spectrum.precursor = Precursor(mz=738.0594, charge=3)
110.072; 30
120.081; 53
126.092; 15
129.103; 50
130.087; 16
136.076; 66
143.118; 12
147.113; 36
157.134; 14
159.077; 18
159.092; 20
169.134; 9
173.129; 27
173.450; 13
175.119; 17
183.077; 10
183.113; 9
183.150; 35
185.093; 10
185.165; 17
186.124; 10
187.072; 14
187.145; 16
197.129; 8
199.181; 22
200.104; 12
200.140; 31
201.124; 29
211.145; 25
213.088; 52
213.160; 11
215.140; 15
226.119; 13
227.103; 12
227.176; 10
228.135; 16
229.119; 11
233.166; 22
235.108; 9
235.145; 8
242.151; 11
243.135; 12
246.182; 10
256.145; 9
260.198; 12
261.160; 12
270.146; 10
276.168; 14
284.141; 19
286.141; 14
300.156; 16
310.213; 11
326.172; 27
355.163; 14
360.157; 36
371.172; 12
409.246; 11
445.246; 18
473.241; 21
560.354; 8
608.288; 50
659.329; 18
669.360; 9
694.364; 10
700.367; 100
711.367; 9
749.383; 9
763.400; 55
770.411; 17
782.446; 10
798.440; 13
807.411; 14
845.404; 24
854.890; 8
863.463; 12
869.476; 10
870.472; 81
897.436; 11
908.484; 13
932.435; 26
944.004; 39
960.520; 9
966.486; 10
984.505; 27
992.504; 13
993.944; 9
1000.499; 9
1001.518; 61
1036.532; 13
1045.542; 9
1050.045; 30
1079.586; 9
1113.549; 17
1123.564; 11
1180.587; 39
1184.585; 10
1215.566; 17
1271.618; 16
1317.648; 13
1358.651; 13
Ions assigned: 110.072 = imm(H) | 120.081 = imm(F) | 129.103 = y(1)-18 | 130.087 = y(1)-17 | 136.076 = imm(Y) | 147.113 = y(1) | 183.150 = a(2) | 211.145 = b(2) | 246.182 = y(2) | 310.213 = int. PIV | 326.172 = b(3) | 355.163 = int. PQE | 360.157 = int. PDF | 409.246 = y(3) | 445.246 = a(4) | 473.241 = b(4) | 560.354 = int. PIVLH | 659.329 = y(12)(2+) | 669.360 = int. PDFPIV | 700.367 = y(19)(3+) | 763.400 = y(6) | 782.446 = b(7) | 870.472 = y(16)(2+) | 944.004 = y(17)(2+) | 1001.518 = y(18)(2+) | 1036.532 = y(9) | 1050.045 = y(19)(2+) | 1123.564 = y(10) | 1180.587 = y(11) | 1317.648 = y(12)
Best hit: LPDFPIVLHGSSSVPQEYVK
Confidence: 0.99
Precursor mass error: -0.5 ppm
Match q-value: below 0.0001
Order not shown by the fragments: P5-V7, S12-V14, P15-E17

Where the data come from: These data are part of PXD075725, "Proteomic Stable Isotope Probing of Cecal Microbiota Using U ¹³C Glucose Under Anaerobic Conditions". Sample conditions: organism: mouse cecal microbiota; treatment: 100% U-13C glucose labelling; medium: deoxygenated M9 medium with 0.3 g/L sodium thioglycolate; setting: anaerobic incubation. Proteolytic enzyme: trypsin. Peptides were fragmented with HCD and the spectra were recorded on Orbitrap Fusion Lumos.